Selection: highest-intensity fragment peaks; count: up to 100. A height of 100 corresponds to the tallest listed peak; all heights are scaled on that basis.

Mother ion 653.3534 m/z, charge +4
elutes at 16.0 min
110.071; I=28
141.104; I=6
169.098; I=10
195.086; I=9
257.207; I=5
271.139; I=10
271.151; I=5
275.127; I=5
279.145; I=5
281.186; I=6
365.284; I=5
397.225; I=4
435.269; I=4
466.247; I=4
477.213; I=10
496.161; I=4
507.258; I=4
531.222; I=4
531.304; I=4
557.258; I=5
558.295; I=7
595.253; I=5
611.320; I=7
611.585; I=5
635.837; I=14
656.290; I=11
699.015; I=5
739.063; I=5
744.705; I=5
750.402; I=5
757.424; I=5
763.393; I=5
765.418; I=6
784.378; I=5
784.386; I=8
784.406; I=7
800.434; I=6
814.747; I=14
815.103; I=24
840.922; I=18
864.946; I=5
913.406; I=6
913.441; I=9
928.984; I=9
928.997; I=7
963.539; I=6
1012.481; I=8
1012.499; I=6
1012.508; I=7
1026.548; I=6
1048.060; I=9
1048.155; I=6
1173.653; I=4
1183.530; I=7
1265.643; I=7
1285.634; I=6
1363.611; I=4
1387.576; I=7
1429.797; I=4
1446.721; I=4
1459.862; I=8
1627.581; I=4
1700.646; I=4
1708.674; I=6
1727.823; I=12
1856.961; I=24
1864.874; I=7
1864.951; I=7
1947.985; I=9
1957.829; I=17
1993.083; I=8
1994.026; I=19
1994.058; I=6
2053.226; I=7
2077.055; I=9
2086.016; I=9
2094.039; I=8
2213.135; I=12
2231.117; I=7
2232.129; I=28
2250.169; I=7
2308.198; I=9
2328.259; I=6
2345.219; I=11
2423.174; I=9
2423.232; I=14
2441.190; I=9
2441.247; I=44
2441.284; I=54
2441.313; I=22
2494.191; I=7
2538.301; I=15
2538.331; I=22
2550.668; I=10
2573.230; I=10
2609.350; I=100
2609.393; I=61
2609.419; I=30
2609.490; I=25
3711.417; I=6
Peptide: APPIHTHGLIREYIVEYSRSGSK (prob. 90%)
Mods: none
Molecular formula: C117H184N34O34
Monoisotopic mass: 2609.3714 Da
Matched intensity: 16%
Observed mass: 2609.384 Da
Order not fixed by the main ion series: A1-P2, G8-I14, Y17-S18, R19-K23
Identified fragments: 784.386: y7 | 913.441: y8 | 1012.508: y9 | 1856.961: y16 | 928.997: y16^2+ | 1994.058: y17 | 1048.060: y18^2+ | 2232.129: y19 | 2345.219: y20 | 169.098: b2 | 2077.055: b18 | 635.837: y11-H2O^2+ | 141.104: a2 | 110.071: imm. H

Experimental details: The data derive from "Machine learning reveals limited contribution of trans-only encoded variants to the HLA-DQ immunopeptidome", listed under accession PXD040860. Sample origin: Homo sapiens. Experimental condition: run type: fraction series; strain: IHW09084; material: HLA-homozygous B lymphoblastoid cells; medium: RPMI with 15% fetal bovine serum and sodium pyruvate; extract: HLA-DQ-bound peptides (SPVL3 antibody affinity eluate); fraction: RP-HPLC fraction 22. Measurement was carried out with no protease digestion. Measured on TripleTOF 5600.